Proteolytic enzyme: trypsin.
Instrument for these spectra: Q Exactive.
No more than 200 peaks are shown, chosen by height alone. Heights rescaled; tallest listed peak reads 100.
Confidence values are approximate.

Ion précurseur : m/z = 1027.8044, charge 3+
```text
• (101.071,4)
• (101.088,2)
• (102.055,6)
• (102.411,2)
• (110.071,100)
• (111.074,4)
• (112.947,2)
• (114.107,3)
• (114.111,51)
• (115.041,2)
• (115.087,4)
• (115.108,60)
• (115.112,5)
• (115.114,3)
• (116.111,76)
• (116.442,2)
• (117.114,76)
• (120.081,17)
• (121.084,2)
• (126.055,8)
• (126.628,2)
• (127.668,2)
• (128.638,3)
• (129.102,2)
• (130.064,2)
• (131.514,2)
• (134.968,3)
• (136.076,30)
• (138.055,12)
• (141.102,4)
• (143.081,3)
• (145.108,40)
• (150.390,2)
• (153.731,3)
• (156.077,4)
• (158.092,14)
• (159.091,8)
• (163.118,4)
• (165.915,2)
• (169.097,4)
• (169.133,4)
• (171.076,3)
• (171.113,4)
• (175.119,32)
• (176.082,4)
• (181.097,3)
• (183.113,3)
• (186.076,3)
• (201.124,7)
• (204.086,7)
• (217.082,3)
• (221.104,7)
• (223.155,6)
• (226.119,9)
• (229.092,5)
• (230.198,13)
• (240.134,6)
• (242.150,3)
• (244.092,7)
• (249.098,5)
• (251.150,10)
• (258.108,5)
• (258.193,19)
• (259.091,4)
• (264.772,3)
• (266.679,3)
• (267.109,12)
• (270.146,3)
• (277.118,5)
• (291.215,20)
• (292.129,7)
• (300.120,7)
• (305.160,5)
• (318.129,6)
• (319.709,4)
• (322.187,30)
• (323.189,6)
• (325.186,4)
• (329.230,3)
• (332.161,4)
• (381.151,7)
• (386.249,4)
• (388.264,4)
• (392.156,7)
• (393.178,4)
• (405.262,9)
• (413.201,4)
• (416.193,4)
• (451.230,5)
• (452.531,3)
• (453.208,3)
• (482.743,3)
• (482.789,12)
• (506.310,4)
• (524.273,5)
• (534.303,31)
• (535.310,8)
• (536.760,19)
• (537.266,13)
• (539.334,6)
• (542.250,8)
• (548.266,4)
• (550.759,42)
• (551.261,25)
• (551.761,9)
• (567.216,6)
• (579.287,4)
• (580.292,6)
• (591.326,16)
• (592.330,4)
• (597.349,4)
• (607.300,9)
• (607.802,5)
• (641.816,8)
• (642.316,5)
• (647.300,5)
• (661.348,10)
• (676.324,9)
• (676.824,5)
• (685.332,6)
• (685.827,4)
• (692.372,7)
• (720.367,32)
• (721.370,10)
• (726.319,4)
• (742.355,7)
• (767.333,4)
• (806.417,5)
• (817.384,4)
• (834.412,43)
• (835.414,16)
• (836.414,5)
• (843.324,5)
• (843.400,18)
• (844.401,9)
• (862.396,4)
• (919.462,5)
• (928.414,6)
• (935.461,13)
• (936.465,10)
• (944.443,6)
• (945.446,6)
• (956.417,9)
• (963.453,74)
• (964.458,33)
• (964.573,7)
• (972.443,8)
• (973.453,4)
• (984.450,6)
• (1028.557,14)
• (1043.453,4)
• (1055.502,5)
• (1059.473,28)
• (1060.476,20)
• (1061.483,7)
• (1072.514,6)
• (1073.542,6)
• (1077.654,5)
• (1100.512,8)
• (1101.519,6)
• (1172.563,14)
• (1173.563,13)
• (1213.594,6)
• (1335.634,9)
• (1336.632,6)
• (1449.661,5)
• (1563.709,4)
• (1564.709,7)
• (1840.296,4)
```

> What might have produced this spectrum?
[iTRAQ4plex]-LFEGENEHLSSMNNYLSETYQEFR, confident

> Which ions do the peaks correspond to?
175.119 is y1, 322.187 is y2, 451.230 is y3, 226.119 is y3++, 579.287 is y4, 742.355 is y5, 843.400 is y6, 972.443 is y7, 1059.473 is y8, 1172.563 is y9, 1335.634 is y10, 1449.661 is y11, 1563.709 is y12, 258.193 is b1, 405.262 is b2, 534.303 is b3, 591.326 is b4, 720.367 is b5, 834.412 is b6, 963.453 is b7, 1100.512 is b8, 550.759 is b8++, 1213.594 is b9, 607.300 is b9++, 158.092 is y1-NH3, 305.160 is y2-NH3, 413.201 is y6-H2O++, 817.384 is b6-NH3, 945.446 is b7-H2O, 542.250 is b8-NH3++, 641.816 is b10-H2O++, 685.332 is b11-H2O++, 230.198 is a1, 506.310 is a3, 692.372 is a5, 806.417 is a6, 935.461 is a7, 1072.514 is a8, 183.113 is internal LS-H2O, 201.124 is internal LS, 217.082 is internal SE, 223.155 is internal HL-CO, 229.092 is internal NN, 244.092 is internal EN, 249.098 is internal EH-H2O, 251.150 is internal HL, 258.108 is internal QE, 267.109 is internal EH, 277.118 is internal FE, 292.129 is internal YQ, 300.120 is internal SET-H2O, 318.129 is internal SET, 381.151 is internal NEH, 392.156 is internal NNY, 393.178 is internal TYQ, 101.071 is immonium Q, 102.055 is immonium E, 110.071 is immonium H, 120.081 is immonium F, 136.076 is immonium Y, 145.108 is whole tag, 114.107 is reporter ion, 114.111 is reporter ion, 115.108 is reporter ion, 115.112 is reporter ion, 115.114 is reporter ion, 116.111 is reporter ion, 117.114 is reporter ion, 111.074 is immonium H isotope, 121.084 is immonium F isotope, 323.189 is y2 isotope, 535.310 is b3 isotope, 551.261 is b8++ isotope, 551.761 is b8++ 2nd isotope, 592.330 is b4 isotope, 607.802 is b9++ isotope, 642.316 is b10-H2O++ isotope, 721.370 is b5 isotope, 835.414 is b6 isotope, 836.414 is b6 2nd isotope, 844.401 is y6 isotope, 936.465 is a7 isotope, 964.458 is b7 isotope, 973.453 is y7 isotope, 1060.476 is y8 isotope, 1061.483 is y8 2nd isotope, 1101.519 is b8 isotope, 1173.563 is y9 isotope, 1336.632 is y10 isotope, 1564.709 is y12 isotope

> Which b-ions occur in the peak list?
b1, b2, b3, b4, b5, b6, b7, b8 and b9.

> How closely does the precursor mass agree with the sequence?
Theoretical m/z = 1027.8054, thus error = -1.0 ppm.

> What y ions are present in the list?
y1, y2, y3, y4, y5, y6, y7, y8, y9, y10, y11 and y12.